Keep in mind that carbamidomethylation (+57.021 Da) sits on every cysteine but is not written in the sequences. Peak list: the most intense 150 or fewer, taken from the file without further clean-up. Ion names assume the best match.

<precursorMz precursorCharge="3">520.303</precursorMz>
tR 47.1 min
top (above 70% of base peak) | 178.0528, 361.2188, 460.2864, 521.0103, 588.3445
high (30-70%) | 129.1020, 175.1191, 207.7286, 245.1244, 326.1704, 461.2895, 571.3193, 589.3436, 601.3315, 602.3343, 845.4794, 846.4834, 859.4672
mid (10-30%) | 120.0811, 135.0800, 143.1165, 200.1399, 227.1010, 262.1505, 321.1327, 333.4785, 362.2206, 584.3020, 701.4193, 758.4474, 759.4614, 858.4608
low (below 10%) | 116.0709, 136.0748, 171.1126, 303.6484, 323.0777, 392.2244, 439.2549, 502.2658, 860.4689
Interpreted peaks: y1 +R at 175.1191, y2 +S at 262.1505, y3 +V at 361.2188, y4 +V at 460.2864, y5 +Q at 588.3445, y6 +L at 701.4193, y7 +G at 758.4474, y8 +S at 845.4794, b4 at 502.2658, b5 +V at 601.3315, b8 +LSG at 858.4608, y2-NH3 at 245.1244, y5-NH3 at 571.3193, b5-NH3 at 584.3020, b7-H2O(2+) at 392.2244, internal-GL-CO at 143.1165, internal-GL at 171.1126, internal-PE at 227.1010, internal-PEV at 326.1704, internal-PEVL at 439.2549, immonium F at 120.0811, y3+i at 362.2206, y4+i at 461.2895, y5+i at 589.3436, y8+i at 846.4834
ID: KFPEVLSGLQVVSR (prob. 99%)
Share of listed intensity explained: 67% | Cleavages seen: 10 of 13 | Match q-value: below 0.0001 | Protein: Alpha-ketoglutarate decarboxylase (kgd, A0A9R0P5B5) | Order not fixed by the main ion series: K1-E4

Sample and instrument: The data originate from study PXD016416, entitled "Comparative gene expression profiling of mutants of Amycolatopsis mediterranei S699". In terms of species, the sample is from Amycolatopsis mediterranei S699. Recorded for this sample: material: cells. Proteolysis was carried out with trypsin. Run on Q Exactive.